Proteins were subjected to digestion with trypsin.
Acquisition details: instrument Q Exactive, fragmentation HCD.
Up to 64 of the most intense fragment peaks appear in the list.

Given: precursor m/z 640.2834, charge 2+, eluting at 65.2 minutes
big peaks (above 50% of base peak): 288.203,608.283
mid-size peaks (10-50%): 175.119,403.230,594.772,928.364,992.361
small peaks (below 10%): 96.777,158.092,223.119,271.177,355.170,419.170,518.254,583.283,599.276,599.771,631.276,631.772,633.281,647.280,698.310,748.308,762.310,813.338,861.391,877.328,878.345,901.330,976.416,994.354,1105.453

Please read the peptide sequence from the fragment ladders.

The neutral mass calculated from the precursor m/z 640.2834 and charge 2+ is 1278.552 Da.

y series, reading in from the C-terminus, initial value water plus a proton (19.018):
y1 175.119: +156.101 = R
y2 288.203: +113.084 = L/I
y3 403.230: +115.027 = D
y4 518.254: +115.024 = D
y5 633.281: +115.027 = D
y6 748.308: +115.027 = D
y7 861.391: +113.083 = L/I
y8 976.416: +115.025 = D
Mass difference, last y ion to MH+: 303.14 = possibly M(+15.99) + R

Start at 1.007 (a proton) and follow the b series from the N-terminus:
b? 419.170: +418.163 = an open gap
b? 647.280: +228.110 = possibly D + L/I, or E + V, or M + P
b? 762.310: +115.030 = D
b? 877.328: +115.018 = D
b? 992.361: +115.033 = D
b? 1105.453: +113.092 = L/I
Difference between MH+ less water and the last b ion: 156.10 = R

Result: [gap 303.14]DLDDDDLR, incomplete where a mass is shown. L = Leu or Ile.

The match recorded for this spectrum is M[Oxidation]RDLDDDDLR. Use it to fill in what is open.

M[Oxidation]R accounts for the 303.14 gap (calc. 303.137).
The whole peptide comes to 1278.551 Da, against 1278.552 measured.

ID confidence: very strong, 99%
Ions assigned:
y1-17: 158.092
y1: 175.119
y2-17: 271.177
y2: 288.203
b3-64: 355.170
y3: 403.230
b3: 419.170
y4: 518.254
b5-64: 583.283
precursor-64^2: 608.283
precursor-18^2: 631.276
precursor-17^2: 631.772
y5: 633.281
b5: 647.280
b6-64: 698.310
y6: 748.308
b6: 762.310
b7-64: 813.338
y7: 861.391
b7: 877.328
b7 isotope: 878.345
b8-64: 928.364
y8: 976.416
b8: 992.361
b9: 1105.453